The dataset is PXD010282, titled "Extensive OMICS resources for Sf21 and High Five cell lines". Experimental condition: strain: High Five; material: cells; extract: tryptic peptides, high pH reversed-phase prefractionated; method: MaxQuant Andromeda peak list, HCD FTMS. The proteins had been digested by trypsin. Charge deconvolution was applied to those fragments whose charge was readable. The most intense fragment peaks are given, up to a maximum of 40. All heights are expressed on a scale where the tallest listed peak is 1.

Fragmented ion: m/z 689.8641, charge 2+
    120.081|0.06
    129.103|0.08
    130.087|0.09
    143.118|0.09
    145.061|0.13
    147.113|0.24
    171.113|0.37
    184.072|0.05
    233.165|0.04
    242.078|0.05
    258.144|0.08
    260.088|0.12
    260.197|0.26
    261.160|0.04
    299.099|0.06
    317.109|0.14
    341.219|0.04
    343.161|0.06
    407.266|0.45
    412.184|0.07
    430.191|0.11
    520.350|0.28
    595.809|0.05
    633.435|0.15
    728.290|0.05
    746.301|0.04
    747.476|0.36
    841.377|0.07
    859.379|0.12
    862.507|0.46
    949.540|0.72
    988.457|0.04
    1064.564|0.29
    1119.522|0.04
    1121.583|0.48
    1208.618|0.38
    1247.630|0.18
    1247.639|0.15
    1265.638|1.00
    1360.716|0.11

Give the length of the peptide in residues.
Its length is 13 residues.

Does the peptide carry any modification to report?
Yes (deamidation on N7).

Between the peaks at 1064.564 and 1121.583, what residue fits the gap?
Here the gap is 57.019, a match for glycine (G) with its residue mass of 57.021.

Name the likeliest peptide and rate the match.
IGSGDSN[+0.9840]NLLFLK
Match probability: 0.90
Not ruled out: IGSGDSNN[+0.9840]LLFLK [0.10]

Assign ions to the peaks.
1265.638 y12 | 949.540 y8 | 1121.583 y10 | 862.507 y7 | 407.266 y3 | 1208.618 y11 | 171.113 b2 | 747.476 y6 | 1064.564 y9 | 520.350 y4 | 260.197 y2 | 147.113 y1 | 1247.630 y12-H2O | 633.435 y5 | 317.109 int SN[+0.9840]N | 145.061 int GS | 260.088 int SGD | 859.379 b9 | 430.191 b5 | 143.118 a2 | 130.087 y1-NH3 | 258.144 b3 | 129.103 y1-H2O | 412.184 b5-H2O | 841.377 b9-H2O | 343.161 int N[+0.9840]NL | 120.081 imm(F) | 299.099 int SN[+0.9840]N-H2O | 595.809 y11-H2O 2+ | 242.078 int SGD-H2O | 728.290 b8-H2O | 1119.522 b11 | 746.301 b8 | 233.165 int LF-CO | 261.160 int LF | 341.219 int NLL